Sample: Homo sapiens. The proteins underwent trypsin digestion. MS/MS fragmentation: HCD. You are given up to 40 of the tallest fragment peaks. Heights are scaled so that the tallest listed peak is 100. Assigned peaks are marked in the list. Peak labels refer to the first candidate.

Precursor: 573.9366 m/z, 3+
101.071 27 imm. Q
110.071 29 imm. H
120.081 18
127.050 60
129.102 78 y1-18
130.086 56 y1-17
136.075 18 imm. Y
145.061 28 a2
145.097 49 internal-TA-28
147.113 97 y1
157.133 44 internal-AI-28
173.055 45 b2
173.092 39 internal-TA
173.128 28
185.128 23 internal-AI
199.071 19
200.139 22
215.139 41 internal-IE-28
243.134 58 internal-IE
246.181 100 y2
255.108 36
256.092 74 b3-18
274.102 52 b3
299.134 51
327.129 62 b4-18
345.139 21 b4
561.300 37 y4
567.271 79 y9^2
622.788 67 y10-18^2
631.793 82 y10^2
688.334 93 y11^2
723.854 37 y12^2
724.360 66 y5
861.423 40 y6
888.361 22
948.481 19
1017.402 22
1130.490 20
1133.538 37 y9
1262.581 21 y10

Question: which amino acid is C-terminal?
Lysine [K].

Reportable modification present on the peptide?
No reportable modification.

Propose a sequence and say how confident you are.
GDTAIESGQHYWEVK
Confidence: confident
Close rivals: none